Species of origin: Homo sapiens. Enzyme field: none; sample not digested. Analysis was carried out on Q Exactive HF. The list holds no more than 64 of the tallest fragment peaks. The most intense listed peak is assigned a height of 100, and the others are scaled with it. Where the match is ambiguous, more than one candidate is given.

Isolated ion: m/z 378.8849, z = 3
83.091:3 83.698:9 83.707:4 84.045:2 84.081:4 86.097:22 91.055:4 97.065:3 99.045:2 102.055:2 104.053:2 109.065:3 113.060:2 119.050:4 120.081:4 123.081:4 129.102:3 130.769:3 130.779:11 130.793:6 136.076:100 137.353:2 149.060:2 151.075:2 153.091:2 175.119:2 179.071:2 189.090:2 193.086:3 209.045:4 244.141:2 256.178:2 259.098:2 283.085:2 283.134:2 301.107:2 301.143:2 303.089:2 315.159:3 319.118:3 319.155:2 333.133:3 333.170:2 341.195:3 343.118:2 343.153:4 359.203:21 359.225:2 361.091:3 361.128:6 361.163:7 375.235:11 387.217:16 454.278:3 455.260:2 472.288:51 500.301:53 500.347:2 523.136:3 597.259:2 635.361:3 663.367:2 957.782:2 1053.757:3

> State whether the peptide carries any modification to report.
None.

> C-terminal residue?
Leucine or isoleucine (L/I)

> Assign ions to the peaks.
- y3, 375.235
- y4, 472.288
- b2, 256.178
- b3, 387.217
- b4, 500.301
- b5, 663.367
- y4-H2O, 454.278
- y4-NH3, 455.260
- b2-NH3++, 120.081
- a3, 359.225
- int. SR, 244.141
- int. PSR, 341.195
- L/I immonium, 86.097
- M immonium, 104.053
- Y immonium, 136.076

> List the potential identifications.
RVMLYPSRI
Reliability: 99%

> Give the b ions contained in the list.
b2, b3, b4 and b5.

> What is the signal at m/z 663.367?
m/z 663.367 is assigned as b5, that is, the first 5 residues (RVMLY), charge 1+.